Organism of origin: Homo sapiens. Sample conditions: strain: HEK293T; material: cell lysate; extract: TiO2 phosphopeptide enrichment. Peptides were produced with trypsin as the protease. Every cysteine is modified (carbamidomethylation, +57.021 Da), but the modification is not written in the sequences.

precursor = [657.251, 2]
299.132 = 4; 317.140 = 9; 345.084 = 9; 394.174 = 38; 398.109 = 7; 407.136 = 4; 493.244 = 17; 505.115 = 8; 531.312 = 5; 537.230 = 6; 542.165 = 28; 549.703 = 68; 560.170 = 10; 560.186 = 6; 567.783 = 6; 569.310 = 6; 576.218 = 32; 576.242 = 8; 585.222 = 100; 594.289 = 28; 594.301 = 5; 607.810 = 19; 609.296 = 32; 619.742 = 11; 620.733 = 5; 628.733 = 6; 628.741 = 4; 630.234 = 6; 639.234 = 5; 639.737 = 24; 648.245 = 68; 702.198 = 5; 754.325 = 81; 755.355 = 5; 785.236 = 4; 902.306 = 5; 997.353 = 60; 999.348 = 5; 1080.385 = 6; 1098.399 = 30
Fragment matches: 299.132 [b4-18], 317.140 [b4], 345.084 [internal TY(ph)], 394.174 [y3], 493.244 [y4], 505.115 [internal TY(ph)C], 542.165 [b5-18], 549.703 [y8(2+)], 560.170 [b5], 576.218 [y9-18(2+)], 585.222 [y9(2+)], 594.289 [y5], 619.742 [y10-18(2+)], 628.741 [y10(2+)], 648.245 [precursor-18(2+)], 702.198 [b6-18], 754.325 [y6], 902.306 [b8-18], 997.353 [y7], 1080.385 [y8-18], 1098.399 [y8]
Peptide matches:
  GSATY(ph)CTVCSK | 99%
Modifications: phosphorylation on Y5; Molecular formula: C49H81N14O22PS2; Organism: Homo sapiens; Precursor neutral mass: 1312.487 Da